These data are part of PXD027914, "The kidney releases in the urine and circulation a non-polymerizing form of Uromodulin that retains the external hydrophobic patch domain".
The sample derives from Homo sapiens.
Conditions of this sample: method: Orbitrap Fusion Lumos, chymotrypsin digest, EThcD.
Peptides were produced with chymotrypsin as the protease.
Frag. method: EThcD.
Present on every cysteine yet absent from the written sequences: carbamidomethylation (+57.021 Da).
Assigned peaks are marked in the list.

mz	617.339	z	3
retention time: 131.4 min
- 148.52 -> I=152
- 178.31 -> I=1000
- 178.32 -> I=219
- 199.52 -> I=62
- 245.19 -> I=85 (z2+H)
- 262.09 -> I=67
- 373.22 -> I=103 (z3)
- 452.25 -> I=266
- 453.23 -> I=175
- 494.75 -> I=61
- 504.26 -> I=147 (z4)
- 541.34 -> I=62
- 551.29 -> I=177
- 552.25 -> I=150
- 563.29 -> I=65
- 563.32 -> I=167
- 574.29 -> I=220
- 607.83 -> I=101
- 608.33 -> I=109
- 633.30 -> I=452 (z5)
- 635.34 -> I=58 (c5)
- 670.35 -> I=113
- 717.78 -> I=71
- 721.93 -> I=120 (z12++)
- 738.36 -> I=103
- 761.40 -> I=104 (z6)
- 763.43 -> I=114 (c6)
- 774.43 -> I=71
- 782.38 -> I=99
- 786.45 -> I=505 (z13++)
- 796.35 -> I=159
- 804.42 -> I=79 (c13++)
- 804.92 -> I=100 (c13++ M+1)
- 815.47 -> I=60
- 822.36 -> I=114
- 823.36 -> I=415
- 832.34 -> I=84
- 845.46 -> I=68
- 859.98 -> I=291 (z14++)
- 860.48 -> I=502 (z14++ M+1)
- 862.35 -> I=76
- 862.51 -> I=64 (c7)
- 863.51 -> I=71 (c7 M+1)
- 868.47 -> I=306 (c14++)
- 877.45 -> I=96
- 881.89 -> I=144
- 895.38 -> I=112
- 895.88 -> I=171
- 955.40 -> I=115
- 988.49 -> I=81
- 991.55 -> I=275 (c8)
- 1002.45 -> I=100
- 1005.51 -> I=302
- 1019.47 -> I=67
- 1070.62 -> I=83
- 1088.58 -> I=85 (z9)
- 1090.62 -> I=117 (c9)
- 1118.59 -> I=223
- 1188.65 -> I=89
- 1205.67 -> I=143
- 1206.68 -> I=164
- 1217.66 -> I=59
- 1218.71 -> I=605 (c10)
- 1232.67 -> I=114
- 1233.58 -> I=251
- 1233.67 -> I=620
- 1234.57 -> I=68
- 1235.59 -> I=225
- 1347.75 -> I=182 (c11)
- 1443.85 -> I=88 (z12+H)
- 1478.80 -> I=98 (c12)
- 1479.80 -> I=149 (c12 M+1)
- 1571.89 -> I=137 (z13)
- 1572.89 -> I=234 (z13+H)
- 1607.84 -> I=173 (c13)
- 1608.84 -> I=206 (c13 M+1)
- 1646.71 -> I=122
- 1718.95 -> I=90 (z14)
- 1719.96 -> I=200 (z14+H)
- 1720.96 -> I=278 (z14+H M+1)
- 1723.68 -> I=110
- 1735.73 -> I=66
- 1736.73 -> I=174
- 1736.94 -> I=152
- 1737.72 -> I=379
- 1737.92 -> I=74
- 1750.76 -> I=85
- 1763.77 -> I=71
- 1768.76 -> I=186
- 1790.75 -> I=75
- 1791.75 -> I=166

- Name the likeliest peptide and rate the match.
  DFELIKVEVKEMEKL [very strong]